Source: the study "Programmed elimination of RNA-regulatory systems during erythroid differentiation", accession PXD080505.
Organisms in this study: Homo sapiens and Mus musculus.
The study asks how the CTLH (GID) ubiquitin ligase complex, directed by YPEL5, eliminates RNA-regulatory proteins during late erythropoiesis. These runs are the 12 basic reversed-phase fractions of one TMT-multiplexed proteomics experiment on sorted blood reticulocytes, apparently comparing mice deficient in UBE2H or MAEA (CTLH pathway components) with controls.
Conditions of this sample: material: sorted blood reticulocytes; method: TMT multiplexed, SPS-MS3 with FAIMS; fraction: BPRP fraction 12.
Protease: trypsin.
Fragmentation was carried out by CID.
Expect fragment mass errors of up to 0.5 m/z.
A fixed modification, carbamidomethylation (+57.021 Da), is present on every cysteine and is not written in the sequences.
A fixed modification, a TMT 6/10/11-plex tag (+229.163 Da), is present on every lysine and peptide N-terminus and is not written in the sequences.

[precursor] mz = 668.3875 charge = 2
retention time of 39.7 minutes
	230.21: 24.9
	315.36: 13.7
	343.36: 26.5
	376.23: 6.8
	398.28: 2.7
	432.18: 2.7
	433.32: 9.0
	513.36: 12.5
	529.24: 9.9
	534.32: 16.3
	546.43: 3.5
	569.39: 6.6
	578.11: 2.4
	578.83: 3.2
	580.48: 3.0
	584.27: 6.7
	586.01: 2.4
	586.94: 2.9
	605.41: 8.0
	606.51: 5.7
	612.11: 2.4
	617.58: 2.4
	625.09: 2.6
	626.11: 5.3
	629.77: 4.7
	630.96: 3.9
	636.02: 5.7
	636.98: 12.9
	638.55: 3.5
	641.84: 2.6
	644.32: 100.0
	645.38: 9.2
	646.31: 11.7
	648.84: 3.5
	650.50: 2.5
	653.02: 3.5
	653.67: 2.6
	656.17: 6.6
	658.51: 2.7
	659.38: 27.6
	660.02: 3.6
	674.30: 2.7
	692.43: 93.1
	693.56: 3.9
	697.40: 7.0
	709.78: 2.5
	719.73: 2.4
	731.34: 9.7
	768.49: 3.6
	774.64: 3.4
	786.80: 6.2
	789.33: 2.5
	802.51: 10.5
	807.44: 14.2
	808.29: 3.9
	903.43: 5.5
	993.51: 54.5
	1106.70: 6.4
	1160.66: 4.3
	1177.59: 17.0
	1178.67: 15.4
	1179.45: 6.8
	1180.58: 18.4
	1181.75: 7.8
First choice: IWDSATGK
Match probability: 99%
PTMs: only the fixed ones; Chemical formula: C55[13C]8H100N12[15N]2O17; Backbone bonds with an ion: 7 of 7; Protein: Apoptotic protease-activating factor 1 (Apaf1, O88879); Organism: Mus musculus; Residues the ladder does not order: none
Explained peaks: a1 at 315.36, b1 at 343.36, y1 at 376.23, y2 at 433.32, b2 at 529.24, y3 at 534.32, y4 at 605.41, b3 at 644.32, b3 isotope at 645.38, precursor-H2O++ at 659.38, y5-H2O at 674.30, y5 at 692.43, y5 isotope at 693.56, b4 at 731.34, y6-H2O at 789.33, b5 at 802.51, y6 at 807.44, y6 isotope at 808.29, b6 at 903.43, y7 at 993.51